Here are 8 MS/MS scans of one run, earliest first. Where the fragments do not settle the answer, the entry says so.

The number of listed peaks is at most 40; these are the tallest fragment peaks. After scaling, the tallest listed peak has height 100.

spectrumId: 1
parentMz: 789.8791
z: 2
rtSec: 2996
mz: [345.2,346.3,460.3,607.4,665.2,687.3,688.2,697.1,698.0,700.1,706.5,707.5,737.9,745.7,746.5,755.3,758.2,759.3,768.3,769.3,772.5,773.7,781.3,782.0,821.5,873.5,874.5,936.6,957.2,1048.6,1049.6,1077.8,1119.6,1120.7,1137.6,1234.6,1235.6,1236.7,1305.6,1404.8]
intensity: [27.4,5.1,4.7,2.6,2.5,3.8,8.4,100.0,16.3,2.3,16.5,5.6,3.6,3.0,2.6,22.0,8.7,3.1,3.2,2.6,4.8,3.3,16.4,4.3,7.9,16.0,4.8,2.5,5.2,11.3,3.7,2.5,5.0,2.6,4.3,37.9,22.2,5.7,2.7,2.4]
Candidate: ADVSNRDDVFN[+0.9840]AVR (99%)
Peaks accounted for: 345.2: y3+ or a4+, 460.3: y4+, 607.4: y5+, 688.2: y12-H2O++ or y6-H2O+, 697.1: y12++, 706.5: y6+, 707.5: y6+ iso1, 758.2: b7+, 759.3: b7+ iso1, 781.3: precursor-H2O++, 821.5: y7+, 873.5: b8+, 874.5: b8+ iso1, 936.6: y8+, 1119.6: b10+, 1120.7: b10+ iso1, 1234.6: b11+, 1235.6: b11+ iso1, 1305.6: b12+, 1404.8: b13+

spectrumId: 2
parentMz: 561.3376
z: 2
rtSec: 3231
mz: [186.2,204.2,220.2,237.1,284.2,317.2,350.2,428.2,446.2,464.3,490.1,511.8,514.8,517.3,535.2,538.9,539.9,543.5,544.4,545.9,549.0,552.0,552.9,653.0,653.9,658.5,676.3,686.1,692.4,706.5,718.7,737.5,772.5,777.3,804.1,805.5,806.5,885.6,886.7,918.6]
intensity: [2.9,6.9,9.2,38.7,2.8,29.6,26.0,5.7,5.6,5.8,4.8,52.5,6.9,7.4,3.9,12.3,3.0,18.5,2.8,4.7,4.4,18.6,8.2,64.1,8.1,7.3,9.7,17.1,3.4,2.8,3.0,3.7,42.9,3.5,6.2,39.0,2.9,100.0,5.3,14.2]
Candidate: no reliable match

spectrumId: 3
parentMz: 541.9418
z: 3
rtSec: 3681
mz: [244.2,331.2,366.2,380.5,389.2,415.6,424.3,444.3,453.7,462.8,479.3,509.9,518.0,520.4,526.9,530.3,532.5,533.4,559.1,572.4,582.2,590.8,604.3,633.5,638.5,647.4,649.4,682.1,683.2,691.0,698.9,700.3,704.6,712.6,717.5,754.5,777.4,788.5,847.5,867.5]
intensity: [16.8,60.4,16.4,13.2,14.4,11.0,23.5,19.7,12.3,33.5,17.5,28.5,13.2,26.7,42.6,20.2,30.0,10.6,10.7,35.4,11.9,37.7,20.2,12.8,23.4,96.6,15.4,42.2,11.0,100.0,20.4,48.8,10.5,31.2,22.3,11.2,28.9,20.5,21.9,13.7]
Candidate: SRFEEQFQQLSPK (99%)
Peaks accounted for: 244.2: y2+ or b2+, 331.2: y3+, 389.2: b6++, 424.3: y7++, 444.3: y4+, 453.7: b7-H2O++, 462.8: b7++, 518.0: b8-H2O++, 520.4: b4+, 526.9: b8++, 572.4: y5+, 590.8: b9++, 638.5: b10-H2O++, 647.4: b10++, 649.4: b5+, 682.1: b11-H2O++ or y11-H2O++, 691.0: y11++ or b11++, 700.3: y6+, 777.4: b6+, 847.5: y7+

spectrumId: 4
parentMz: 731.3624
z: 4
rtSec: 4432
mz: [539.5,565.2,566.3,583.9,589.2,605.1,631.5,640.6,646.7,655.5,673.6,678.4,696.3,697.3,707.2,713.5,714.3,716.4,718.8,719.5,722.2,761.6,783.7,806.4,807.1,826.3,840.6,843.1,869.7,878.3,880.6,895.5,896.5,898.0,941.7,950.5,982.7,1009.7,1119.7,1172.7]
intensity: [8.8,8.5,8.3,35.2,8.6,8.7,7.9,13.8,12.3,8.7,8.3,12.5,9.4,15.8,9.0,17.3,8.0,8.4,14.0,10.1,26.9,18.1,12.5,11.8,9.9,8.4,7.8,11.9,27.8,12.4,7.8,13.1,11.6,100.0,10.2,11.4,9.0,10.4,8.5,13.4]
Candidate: VMFQGNHAEAVSEELLPQHSQLNTNK as its M+1 isotope (90%)
Peaks accounted for: 583.9: y10++, 589.2: y5+, 640.6: y11++, 761.6: y13++, 806.4: y22+++, 826.3: y14++, 869.7: y15++ or b16-H2O++, 878.3: b16++, 898.0: y24+++, 941.7: y25+++ or y8+

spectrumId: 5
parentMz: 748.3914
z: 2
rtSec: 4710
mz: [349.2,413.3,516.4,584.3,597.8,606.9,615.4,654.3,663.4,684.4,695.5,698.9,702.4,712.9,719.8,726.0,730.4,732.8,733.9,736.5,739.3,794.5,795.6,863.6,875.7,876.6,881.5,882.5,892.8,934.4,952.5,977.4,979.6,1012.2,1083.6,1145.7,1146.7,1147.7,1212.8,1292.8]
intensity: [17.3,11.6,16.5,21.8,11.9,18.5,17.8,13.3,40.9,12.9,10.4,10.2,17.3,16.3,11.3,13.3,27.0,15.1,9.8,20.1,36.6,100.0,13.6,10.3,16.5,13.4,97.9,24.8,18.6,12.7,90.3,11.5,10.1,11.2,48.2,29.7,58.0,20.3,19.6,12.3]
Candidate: VAIEMASPLGWH[+57.0215]K (55%); VAIEMASPLGWHK[+57.0215] (15%)
Peaks accounted for (top candidate): 413.3: b4+, 516.4: a5+, 584.3: y4+, 606.9: y10++, 615.4: b6+, 663.4: y11++, 684.4: b7-H2O+, 698.9: y12++, 702.4: b7+, 739.3: precursor-H2O++, 794.5: y6+, 795.6: y6+ iso1, 881.5: y7+, 882.5: y7+ iso1, 952.5: y8+, 1083.6: y9+, 1212.8: y10+

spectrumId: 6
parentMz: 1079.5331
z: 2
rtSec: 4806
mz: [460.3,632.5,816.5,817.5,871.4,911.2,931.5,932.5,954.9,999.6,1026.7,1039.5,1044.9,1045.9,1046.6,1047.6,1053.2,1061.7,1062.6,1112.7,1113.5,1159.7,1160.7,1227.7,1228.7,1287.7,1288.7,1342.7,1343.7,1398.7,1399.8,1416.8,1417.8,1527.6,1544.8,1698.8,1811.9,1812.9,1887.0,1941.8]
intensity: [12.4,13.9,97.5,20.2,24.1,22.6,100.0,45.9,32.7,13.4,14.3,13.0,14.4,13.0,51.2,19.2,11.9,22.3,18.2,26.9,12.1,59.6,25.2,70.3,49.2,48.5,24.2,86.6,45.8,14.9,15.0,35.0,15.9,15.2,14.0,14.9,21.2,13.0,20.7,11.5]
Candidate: SYSYLQEKLDN[+0.9840]NEIIEAK (95%)
Peaks accounted for: 460.3: y4+, 816.5: y7+, 817.5: y7+ iso1, 871.4: b7+, 911.2: y15++, 931.5: y8+, 932.5: y8+ iso1, 954.9: y16++, 999.6: b8+, 1046.6: y9+, 1047.6: y9+ iso1, 1112.7: b9+, 1113.5: b9+ iso1, 1159.7: y10+, 1160.7: y10+ iso1, 1227.7: b10+, 1228.7: b10+ iso1, 1287.7: y11+, 1288.7: y11+ iso1, 1342.7: b11+, 1343.7: b11+ iso1, 1398.7: y12-H2O+, 1399.8: y12-NH3+, 1416.8: y12+, 1417.8: y12+ iso1, 1544.8: y13+, 1698.8: b14+, 1811.9: b15+, 1812.9: b15+ iso1

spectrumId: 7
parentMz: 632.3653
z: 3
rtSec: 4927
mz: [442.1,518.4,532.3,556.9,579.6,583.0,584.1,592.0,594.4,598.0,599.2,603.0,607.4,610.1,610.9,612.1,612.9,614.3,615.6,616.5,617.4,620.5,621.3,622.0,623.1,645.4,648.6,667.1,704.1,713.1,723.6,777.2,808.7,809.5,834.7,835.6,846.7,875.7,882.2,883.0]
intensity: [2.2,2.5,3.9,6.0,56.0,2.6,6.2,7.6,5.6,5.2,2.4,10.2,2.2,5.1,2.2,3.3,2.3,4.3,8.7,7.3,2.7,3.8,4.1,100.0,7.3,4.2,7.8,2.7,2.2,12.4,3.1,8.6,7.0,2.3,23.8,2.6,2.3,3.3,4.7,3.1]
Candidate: LIDKEIGIENLPDRLR as its M+1 isotope (85%)
Peaks accounted for: 713.1: y12++, 777.2: y13++, 834.7: y14++

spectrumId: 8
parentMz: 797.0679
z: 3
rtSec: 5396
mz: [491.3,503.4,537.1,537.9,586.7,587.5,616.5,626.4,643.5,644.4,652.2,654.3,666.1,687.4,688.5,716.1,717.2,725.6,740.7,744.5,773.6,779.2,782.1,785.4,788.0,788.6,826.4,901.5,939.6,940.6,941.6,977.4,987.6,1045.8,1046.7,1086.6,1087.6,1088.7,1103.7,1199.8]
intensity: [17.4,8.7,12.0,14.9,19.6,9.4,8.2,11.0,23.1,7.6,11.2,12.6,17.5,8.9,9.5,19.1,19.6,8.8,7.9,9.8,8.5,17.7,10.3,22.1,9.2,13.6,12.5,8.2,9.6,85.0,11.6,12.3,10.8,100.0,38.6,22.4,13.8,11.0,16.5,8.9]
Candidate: QGIHPEYHQ[+0.9840]VIFLDTTTNFK (40%); Q[+0.9840]GIHPEYHQVIFLDTTTNFK (25%); QGIHPEYHQVIFLDTTTNFK as its M+1 isotope (15%)
Peaks accounted for (top candidate): 491.3: y4-H2O+, 643.5: b11-H2O++, 652.2: y16+++ or b11++, 773.6: b13-H2O++, 826.4: y7+, 939.6: y8+, 940.6: b16++, 977.4: y16++, 1045.8: y17++, 1086.6: y9+, 1087.6: y9+ iso1, 1199.8: y10+

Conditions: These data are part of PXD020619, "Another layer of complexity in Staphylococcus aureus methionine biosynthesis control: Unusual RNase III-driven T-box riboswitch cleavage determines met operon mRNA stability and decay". Sample source (organism): Staphylococcus aureus subsp. aureus str. Newman. Proteins were cut into peptides with trypsin. The method of fragmentation was CID. Low-resolution MS/MS; allow 0.5 m/z on fragment masses.